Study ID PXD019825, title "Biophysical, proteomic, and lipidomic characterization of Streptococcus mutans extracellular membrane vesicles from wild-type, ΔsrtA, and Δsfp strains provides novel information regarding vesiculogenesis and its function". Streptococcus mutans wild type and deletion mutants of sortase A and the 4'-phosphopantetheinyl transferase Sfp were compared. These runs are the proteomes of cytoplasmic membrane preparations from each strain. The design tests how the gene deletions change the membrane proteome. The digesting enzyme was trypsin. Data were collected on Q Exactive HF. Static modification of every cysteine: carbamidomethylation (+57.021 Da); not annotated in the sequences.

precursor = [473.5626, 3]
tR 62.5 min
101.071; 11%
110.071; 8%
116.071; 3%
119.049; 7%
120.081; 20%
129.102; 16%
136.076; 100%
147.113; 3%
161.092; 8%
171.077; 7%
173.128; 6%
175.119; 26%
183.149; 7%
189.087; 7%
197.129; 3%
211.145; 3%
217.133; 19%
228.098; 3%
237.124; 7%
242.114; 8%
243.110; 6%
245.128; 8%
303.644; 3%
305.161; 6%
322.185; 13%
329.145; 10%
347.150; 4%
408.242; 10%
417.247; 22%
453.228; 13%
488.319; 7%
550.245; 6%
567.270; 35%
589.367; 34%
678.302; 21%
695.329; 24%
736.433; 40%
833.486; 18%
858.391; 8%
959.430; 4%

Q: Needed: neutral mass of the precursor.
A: 1417.666 Da, i.e. (m/z − 1.00728) × 3.

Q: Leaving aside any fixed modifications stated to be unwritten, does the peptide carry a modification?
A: Nope.

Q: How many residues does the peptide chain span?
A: 12 amino acid residues.

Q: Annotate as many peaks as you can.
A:
- y1+, 175.12
- y2+, 322.19
- y3+, 453.23
- y4+, 567.27
- y5+, 695.33
- y6+, 858.39
- y7+, 959.43
- b2+, 189.09
- b4+, 347.15
- y2-NH3+, 305.16
- y4-NH3+, 550.25
- y5-NH3+, 678.30
- b2-H2O+, 171.08
- b3-H2O+, 242.11
- b4-H2O+, 329.15
- a2+, 161.09
- int QN, 243.11
- imm Q, 101.07
- imm F, 120.08
- imm Y, 136.08

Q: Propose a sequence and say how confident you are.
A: TSASITYQNMFR
Posterior probability: 99%
Apparently also in the isolation window: IPFTTLVR (2+), giving b2+ 211.15, y4+ 488.32, y5+ 589.37, y6+ 736.43, y7+ 833.49